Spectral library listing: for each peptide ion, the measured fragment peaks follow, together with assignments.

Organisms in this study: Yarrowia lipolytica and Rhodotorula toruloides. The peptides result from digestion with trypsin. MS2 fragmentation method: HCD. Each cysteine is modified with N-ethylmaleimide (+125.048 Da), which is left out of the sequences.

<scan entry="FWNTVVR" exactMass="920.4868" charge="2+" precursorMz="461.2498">
<productMz>588.345 175.085 120.080 306.159 774.424 334.154 474.303 571.319 187.085 175.118 379.202 136.075 570.335 159.091 373.255 757.397 132.080 274.186 297.155 130.064 257.159 370.197 448.197 642.325 370.689 147.091 301.128 452.737 756.418 261.138 387.717 543.258 216.096 573.300 284.101 170.059 289.132 315.166 334.111 599.316</productMz>
<i>1000 363 328 306 244 175 155 101 77 63 59 54 54 51 45 44 42 35 25 24 22 19 19 18 17 15 15 14 14 13 13 13 12 12 12 11 11 11 10 10</i>
<ann>"y(5)" "" "Imm-F" "a(2)" "y(6)" "b(2)" "y(4)" "y(5)-NH3" "" "y(1)" "y(6)-NH3++" "" "y(5)-H2O" "Imm-W" "y(3)" "y(6)-NH3" "" "y(2)" "internal NTV-H2O" "" "y(2)-NH3" "" "b(3)" "" "" "" "internal WN" "precursor-NH3++" "y(6)-H2O" "" "y(6)++" "" "internal NT" "" "" "" "" "internal NTV" "" ""</ann>
</scan>
Confidence: very high, 99%

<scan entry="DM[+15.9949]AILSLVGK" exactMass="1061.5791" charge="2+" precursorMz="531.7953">
<productMz>800.522 616.401 263.068 729.485 334.105 182.043 499.796 204.133 503.317 199.070 447.189 419.193 246.042 303.202 143.117 171.075 490.790 170.104 787.303 416.285 222.111 142.109 676.407 482.278 474.282 136.074 377.158 514.270 270.107 147.112 316.095 171.111 178.311 629.295 186.122 876.427 761.403 129.101 523.244 442.284 349.151 583.203 121.063 120.056 753.309 560.275 221.057 159.090 176.037 245.059 567.970 761.278 429.180 480.315 201.123 597.396 203.102 803.432 510.160 742.378 299.066 831.459 178.331 474.706 231.095 831.293 597.223 957.539 313.223 296.196 367.231 509.709 623.246 228.132 130.086 439.188 164.033 314.205 830.296 140.069 509.158 204.113 181.060 413.274 568.312 399.672 175.117 397.170 782.516 154.049 526.357 754.303 193.059 400.154 774.419 120.080 221.127 283.128 456.247 182.080</productMz>
<i>1000 677 540 481 465 364 306 230 219 154 146 142 138 124 104 102 81 75 60 58 57 57 49 49 47 43 42 42 41 37 36 35 34 33 33 32 32 31 30 30 29 29 29 28 27 26 25 25 24 23 23 23 23 22 22 22 22 21 21 21 21 21 21 20 20 19 19 18 18 18 18 18 18 18 17 17 17 17 16 16 16 16 16 16 16 16 15 15 15 15 15 15 15 15 14 14 14 14 14 14</i>
<ann>"y(8)" "y(6)" "b(2)" "y(7)" "b(3)" "" "precursor-CH4SO++" "y(2)" "y(5)" "b(2)-CH4SO" "b(4)" "a(4)" "" "y(3)" "" "" "" "" "" "y(4)" "" "" "" "" "y(9)++" "" "" "" "b(3)-CH4SO" "y(1)" "b(3)-H2O" "" "" "b(6)-H2O" "y(2)-H2O" "" "" "y(1)-H2O" "" "y(9)-CH4SO++" "" "" "" "" "" "b(5)" "" "" "" "b(2)-H2O" "" "" "b(4)-H2O" "" "internal LS" "" "" "" "" "b(7)-H2O" "" "" "" "" "" "" "" "" "" "internal ILS-H2O" "" "" "" "" "y(1)-NH3" "" "" "internal ILS" "" "" "" "" "" "internal LSLV" "" "" "" "" "y(8)-H2O" "" "" "" "" "" "" "" "" "" "" ""</ann>
</scan>
Confidence: very high, 99%